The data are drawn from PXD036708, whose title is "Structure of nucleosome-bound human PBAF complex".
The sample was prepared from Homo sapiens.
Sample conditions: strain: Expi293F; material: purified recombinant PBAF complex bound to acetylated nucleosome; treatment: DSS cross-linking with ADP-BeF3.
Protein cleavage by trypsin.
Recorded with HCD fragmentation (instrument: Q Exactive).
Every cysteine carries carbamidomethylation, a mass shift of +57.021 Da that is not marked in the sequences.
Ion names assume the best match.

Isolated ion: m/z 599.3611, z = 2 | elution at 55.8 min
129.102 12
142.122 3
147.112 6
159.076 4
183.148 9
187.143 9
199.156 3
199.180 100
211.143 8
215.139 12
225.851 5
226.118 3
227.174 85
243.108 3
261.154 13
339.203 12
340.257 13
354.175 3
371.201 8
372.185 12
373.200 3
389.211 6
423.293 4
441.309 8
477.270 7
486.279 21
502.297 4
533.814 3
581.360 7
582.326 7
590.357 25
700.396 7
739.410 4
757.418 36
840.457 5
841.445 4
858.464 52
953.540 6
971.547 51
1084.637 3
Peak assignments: 129.102 [y1-18] | 147.112 [y1] | 159.076 [internal TG] | 183.148 [internal PL-28] | 187.143 [internal LT-28] | 199.180 [a2] | 211.143 [internal PL] | 215.139 [internal LT] | 227.174 [b2] | 243.108 [internal QN] | 261.154 [y2] | 339.203 [internal PLQ] | 340.257 [b3] | 371.201 [y3-18] | 372.185 [y3-17] | 389.211 [y3] | 423.293 [b4-18] | 441.309 [b4] | 477.270 [y9-18^2+] | 486.279 [y9^2+] | 502.297 [y4] | 533.814 [y10-18^2+] | 581.360 [b6-18] | 582.326 [y5-17] | 590.357 [parent-18^2+] | 700.396 [y6] | 739.410 [y7-18] | 757.418 [y7] | 840.457 [y8-18] | 841.445 [y8-17] | 858.464 [y8] | 953.540 [y9-18] | 971.547 [y9] | 1084.637 [y10]
Candidate peptides:
* ILLTGTPLQNK (0.50)
* LLLTGTPLQNK (0.50)
Leucine and isoleucine cannot be told apart here.
Observed mass: 1196.708 Da